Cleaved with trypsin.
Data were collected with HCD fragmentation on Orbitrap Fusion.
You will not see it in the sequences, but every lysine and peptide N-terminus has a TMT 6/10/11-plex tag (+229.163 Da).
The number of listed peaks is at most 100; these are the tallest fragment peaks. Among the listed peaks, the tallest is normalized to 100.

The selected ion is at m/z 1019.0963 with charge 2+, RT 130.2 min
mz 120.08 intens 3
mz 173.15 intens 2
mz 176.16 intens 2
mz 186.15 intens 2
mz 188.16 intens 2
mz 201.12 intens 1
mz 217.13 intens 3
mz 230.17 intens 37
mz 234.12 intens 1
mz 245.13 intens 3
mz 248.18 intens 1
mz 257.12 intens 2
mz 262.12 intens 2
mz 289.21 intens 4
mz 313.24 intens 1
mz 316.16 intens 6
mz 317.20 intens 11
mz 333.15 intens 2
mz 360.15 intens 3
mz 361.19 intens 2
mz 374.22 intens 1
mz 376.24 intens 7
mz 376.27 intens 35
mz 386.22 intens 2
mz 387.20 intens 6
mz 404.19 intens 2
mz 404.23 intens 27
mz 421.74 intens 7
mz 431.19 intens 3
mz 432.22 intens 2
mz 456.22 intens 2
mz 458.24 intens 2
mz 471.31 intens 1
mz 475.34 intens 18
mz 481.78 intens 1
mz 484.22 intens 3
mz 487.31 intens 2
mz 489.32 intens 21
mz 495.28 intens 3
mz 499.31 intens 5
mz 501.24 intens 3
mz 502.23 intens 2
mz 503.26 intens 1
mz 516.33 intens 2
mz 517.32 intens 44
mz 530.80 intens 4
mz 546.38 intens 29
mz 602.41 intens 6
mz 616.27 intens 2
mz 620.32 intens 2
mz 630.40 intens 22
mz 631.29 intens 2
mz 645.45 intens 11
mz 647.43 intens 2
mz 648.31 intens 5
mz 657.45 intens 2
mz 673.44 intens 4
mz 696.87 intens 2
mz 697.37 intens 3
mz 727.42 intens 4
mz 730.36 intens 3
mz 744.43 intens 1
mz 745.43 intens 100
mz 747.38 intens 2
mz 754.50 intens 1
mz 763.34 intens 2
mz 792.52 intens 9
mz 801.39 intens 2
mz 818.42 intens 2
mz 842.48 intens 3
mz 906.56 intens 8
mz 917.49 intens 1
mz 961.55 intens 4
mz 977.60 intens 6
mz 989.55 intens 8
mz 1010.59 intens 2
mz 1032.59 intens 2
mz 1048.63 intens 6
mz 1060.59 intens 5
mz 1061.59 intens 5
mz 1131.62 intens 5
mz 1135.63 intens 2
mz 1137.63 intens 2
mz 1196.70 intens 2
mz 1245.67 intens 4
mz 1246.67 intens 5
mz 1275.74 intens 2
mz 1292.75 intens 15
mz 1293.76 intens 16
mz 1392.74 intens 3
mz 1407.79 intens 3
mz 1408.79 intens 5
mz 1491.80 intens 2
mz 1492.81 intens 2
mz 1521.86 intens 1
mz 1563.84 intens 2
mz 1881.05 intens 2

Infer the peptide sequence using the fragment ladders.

The precursor appears at m/z 1019.0963 with charge 2+; its neutral mass is 2036.178 Da.

The y-ion series, read from the C-terminus, with a start of 19.018 (water plus a proton):
y1 376.27: +357.25 = K(+229.16)
y2 475.34: +99.07 = V
y3 546.38: +71.04 = A
y4 645.45: +99.07 = V
y5 792.52: +147.07 = F
y6 906.56: +114.04 = N
y7 977.60: +71.04 = A
y8 1048.63: +71.03 = A
y10 1292.75: +244.12 = possibly F + P, or L/I + M (order not shown)
y11 1407.79: +115.04 = D
From the last y ion to the whole peptide (MH+): 629.40 = a gap (residues unknown)

We read the b series from the N-terminus, starting from a proton (1.007):
b1 317.20: +316.19 = S with the terminal +229.16
b2 404.23: +87.03 = S
b3 517.32: +113.09 = L/I
b4 630.40: +113.08 = L/I
b5 745.43: +115.03 = D
b6 842.48: +97.05 = P
b7 989.55: +147.07 = F
b8 1060.59: +71.04 = A
b9 1131.62: +71.03 = A
b10 1245.67: +114.05 = N
b11 1392.74: +147.07 = F
b12 1491.80: +99.06 = V
What remains between the final b ion and the whole peptide (MH+, less water)? 527.37 = a gap (residues unknown)

Match = SSLIDPFAANFVAVK, mass (calc.) = 2036.171 Da. The ladders do not distinguish L from I.

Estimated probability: 99%
Peak assignments:
- Imm-F, 120.08
- internal SL, 201.12
- internal PF-CO, 217.13
- cleaved tag, 230.17
- internal NF-CO, 234.12
- internal PF, 245.13
- internal AAN, 257.12
- internal NF, 262.12
- a1, 289.21
- internal PFA, 316.16
- b1, 317.20
- internal ANF, 333.15
- internal DPF, 360.15
- internal NFV, 361.19
- a2, 376.24
- y1, 376.27
- b2-H2O, 386.22
- internal PFAA, 387.20
- internal FAAN, 404.19
- b2, 404.23
- internal DPFA, 431.19
- internal ANFV, 432.22
- y2, 475.34
- a3, 489.32
- b3-H2O, 499.31
- internal PFAAN, 501.24
- b3, 517.32
- y3, 546.38
- a4, 602.41
- b4, 630.40
- y4, 645.45
- internal PFAANF, 648.31
- b5-H2O, 727.42
- b5, 745.43
- y5, 792.52
- b6, 842.48
- y6, 906.56
- a7, 961.55
- y7, 977.60
- b7, 989.55
- prec-NH3^2+, 1010.59
- a8, 1032.59
- y8, 1048.63
- b8, 1060.59
- b8 isotope, 1061.59
- b9, 1131.62
- b10, 1245.67
- y10-NH3, 1275.74
- y10, 1292.75
- y10 isotope, 1293.76
- b11, 1392.74
- y11, 1407.79
- y11 isotope, 1408.79
- b12, 1491.80
- b12 isotope, 1492.81